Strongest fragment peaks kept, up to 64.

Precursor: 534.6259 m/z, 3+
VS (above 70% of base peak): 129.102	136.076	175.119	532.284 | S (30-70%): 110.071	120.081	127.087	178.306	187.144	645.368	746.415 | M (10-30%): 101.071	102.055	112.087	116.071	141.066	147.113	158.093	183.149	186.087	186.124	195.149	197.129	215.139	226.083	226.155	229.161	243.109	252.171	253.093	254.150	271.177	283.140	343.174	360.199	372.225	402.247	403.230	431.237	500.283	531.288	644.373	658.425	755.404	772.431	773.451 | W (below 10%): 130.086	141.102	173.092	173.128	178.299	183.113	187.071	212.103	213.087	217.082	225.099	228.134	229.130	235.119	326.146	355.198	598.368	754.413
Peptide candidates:
* VK(carb)TLNQETITANAR (confidence 80%)
* (carb)-VKTLNQETITANAR (confidence 10%)
Species: Scylla paramamosain
Explained peaks, assuming the first: y1 175.12, y3 360.20, y4 431.24, y5 532.28, y6 645.37, y7 746.42, b2 271.18, b3 372.23, y1-NH3 158.09, y2-NH3 229.13, y3-NH3 343.17, b2-NH3 254.15, b2-H2O 2+ 127.09, b3-NH3 355.20, internal K(carb)TLN 500.28, immonium Q 101.07, immonium E 102.06, immonium R-NH3 112.09

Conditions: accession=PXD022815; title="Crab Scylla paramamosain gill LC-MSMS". Sample organism: Scylla paramamosain. Protein cleavage by trypsin. The peptide ions were fragmented by HCD; the mass spectrometer was Orbitrap Fusion Lumos.